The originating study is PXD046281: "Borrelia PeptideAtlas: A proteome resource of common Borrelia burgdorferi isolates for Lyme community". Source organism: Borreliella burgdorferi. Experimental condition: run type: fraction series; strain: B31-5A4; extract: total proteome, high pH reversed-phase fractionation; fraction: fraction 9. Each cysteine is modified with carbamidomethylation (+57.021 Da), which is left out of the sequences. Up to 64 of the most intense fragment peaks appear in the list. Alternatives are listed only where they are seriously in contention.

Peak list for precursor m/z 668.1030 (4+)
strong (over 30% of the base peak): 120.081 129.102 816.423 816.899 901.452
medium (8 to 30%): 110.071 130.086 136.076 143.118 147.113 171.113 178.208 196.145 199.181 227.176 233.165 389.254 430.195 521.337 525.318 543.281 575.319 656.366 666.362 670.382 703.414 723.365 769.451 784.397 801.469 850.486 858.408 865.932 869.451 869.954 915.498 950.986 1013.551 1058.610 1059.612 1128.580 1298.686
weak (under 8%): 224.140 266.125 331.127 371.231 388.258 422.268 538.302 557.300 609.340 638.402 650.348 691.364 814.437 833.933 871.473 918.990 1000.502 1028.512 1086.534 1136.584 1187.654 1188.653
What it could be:
1) ILISENVVAVGEM[Oxidation]GLDYFKADNKK	0.99
Modified residues: oxidation on M13
Formula: C119H193N29O38S
Observed mass: 2668.383 Da
Order not fixed by the main ion series: I3-N6, V10-E12, G14-L15, A20-D21, N22-K23
Assignments: imm(F) = 120.08, y1-H2O = 129.10, y1-NH3 = 130.09, imm(Y) = 136.08, int VA-CO = 143.12, y1 = 147.11, int VA = 171.11, a2 = 199.18, b2 = 227.18, int SEN = 331.13, y3 = 389.25, int SENV = 430.20, y5 = 575.32, b6 = 670.38, y12-CH4SO^2 = 691.36, y6 = 703.41, y12^2 = 723.37, b7 = 769.45, y15-CH4SO^2 = 833.93, y7 = 850.49, y15^2 = 865.93, y16-CH4SO^2 = 869.45, y16-CH4SO^2 isotope = 869.95, y16^2 = 901.45, y17-CH4SO^2 = 918.99, y17^2 = 950.99, y8 = 1013.55, y9 = 1128.58, y11 = 1298.69